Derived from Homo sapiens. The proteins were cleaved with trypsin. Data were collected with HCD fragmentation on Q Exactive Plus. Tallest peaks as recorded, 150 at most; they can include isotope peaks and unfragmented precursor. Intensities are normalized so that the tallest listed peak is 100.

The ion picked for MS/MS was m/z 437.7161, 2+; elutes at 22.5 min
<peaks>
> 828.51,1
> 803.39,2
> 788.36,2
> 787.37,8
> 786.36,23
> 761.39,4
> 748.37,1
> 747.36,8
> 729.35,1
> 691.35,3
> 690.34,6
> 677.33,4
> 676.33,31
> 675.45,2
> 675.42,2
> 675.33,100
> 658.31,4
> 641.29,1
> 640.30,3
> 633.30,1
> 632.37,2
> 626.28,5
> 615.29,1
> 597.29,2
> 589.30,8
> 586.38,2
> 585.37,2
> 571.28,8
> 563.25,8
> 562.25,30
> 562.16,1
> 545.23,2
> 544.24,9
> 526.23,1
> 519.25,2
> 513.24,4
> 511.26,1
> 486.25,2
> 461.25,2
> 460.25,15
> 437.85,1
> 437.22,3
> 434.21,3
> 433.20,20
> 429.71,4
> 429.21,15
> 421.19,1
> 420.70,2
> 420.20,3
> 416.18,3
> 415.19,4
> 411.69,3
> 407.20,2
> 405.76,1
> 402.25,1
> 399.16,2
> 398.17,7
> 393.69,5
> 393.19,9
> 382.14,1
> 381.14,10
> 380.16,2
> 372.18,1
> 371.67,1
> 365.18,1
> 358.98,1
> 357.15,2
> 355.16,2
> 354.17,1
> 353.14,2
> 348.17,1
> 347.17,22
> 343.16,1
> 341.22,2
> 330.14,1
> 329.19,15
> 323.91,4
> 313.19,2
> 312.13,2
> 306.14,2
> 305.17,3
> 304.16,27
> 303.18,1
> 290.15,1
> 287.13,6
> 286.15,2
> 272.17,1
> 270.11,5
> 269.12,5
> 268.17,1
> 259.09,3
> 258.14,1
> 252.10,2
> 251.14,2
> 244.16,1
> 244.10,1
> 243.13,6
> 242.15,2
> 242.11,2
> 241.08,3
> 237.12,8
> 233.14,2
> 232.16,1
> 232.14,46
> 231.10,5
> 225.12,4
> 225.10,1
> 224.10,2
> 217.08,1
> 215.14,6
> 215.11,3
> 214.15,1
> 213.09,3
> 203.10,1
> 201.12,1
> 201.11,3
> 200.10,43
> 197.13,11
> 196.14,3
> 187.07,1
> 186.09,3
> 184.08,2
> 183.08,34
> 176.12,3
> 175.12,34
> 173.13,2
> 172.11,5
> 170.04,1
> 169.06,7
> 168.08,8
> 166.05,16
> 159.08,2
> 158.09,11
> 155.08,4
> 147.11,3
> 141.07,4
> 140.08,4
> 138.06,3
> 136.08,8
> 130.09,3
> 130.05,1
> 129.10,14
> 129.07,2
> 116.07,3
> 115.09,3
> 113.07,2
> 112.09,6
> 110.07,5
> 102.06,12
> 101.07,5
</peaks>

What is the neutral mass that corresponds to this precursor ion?
It comes to 873.418 Da, via (m/z − 1.00728) × 2.

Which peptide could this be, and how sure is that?
AQLEEER
Chance of being right: 99%

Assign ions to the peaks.
imm(Q) = 101.07, imm(E) = 102.06, imm(R-NH3) = 112.09, y1-NH3 = 158.09, a2 = 172.11, y1 = 175.12, y1+i = 176.12, b2-NH3 = 183.08, b2-NH3+i = 184.08, b2 = 200.10, b2+i = 201.11, internal QL-CO = 214.15, internal LE-CO = 215.14, internal LE-H2O = 225.12, internal EE-CO = 231.10, internal EE-H2O = 241.08, internal QL = 242.15, internal LE = 243.13, internal EE = 259.09, y2-H2O = 286.15, y2-NH3 = 287.13, y2 = 304.16, y2+i = 305.17, b3 = 313.19, internal LEE-H2O = 354.17, internal LEE = 372.18, y6-H2O²⁺ = 393.19, y6-H2O²⁺+i = 393.69, y3-H2O = 415.19, y3-NH3 = 416.18, y3 = 433.20, y3+i = 434.21, y4-H2O = 544.24, y4 = 562.25, y4+i = 563.25, y5-NH3 = 658.31, y5 = 675.33, y5+i = 676.33, y5+2i = 677.33, y6-NH3 = 786.36, y6-NH3+i = 787.37, y6-NH3+2i = 788.36, y6 = 803.39

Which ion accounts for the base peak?
Identity of m/z 675.33: y5 - the last 5 residues (LEEER), charge 1+.

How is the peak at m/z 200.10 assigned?
Assignment for m/z 200.10: b2, i.e. the first 2 residues (AQ), charge 1+.